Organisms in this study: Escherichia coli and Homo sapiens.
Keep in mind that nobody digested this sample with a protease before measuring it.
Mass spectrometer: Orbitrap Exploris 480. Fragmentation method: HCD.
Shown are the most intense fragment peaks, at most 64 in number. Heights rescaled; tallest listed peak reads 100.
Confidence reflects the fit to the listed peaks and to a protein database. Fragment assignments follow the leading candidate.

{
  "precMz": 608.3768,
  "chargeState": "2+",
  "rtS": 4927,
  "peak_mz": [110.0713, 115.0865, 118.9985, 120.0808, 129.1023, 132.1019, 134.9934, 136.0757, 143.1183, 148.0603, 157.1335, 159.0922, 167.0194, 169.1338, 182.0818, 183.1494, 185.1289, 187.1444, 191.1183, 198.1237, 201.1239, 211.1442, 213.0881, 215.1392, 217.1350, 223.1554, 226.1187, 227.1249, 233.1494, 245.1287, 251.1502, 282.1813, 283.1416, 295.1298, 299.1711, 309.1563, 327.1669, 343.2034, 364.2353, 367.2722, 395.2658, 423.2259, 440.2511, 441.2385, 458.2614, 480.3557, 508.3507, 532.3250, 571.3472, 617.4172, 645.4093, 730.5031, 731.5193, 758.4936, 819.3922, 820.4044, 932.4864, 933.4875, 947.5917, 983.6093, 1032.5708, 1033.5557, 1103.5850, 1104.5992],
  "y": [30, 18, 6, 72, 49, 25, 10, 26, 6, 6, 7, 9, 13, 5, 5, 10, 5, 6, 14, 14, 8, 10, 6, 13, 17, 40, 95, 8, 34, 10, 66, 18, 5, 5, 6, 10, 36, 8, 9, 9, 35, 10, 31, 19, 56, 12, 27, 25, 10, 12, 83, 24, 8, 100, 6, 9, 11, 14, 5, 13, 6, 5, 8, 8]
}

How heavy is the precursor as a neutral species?
The m/z less the proton mass (1.00728), all multiplied by 2, is 1214.739 Da.

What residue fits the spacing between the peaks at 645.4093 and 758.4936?
The gap is 113.0843, which matches leucine or isoleucine (L/I), residue mass 113.0841.

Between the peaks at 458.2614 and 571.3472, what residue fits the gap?
The residue matching the gap of 113.0858 is leucine or isoleucine (L/I), residue mass 113.0841.

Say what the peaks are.
132.1019 = y(1) +L; 233.1494 = y(2) +T; 458.2614 = y(4) +PQ; 571.3472 = y(5) +L; 251.1502 = b(2) +HL; 532.3250 = b(5) +PLA; 645.4093 = b(6) +L; 758.4936 = b(7) +L; 983.6093 = b(9) +PQ; 215.1392 = y(2)-H2O; 440.2511 = y(4)-H2O; 441.2385 = y(4)-NH3; 947.5917 = y(9)-H2O; 223.1554 = a(2); 617.4172 = a(6); 730.5031 = a(7); 157.1335 = internal LA-CO; 183.1494 = internal LP-CO; 185.1289 = internal LA; 198.1237 = internal PQ-CO; 211.1442 = internal LP; 226.1187 = internal PQ; 282.1813 = internal PLA; 309.1563 = internal PQT-H2O; 327.1669 = internal PQT; 395.2658 = internal LPLA; 508.3507 = internal PLALL; 110.0713 = imm H

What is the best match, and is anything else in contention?
1. HLPLALLPQTL [firm]

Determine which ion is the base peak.
At m/z 758.4936: b(7), corresponding to the first 7 residues (HLPLALL), charge 1+.

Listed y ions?
y1, y2, y4 and y5.

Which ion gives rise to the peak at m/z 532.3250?
That peak, m/z 532.3250, is b(5): the first 5 residues (HLPLA), charge 1+.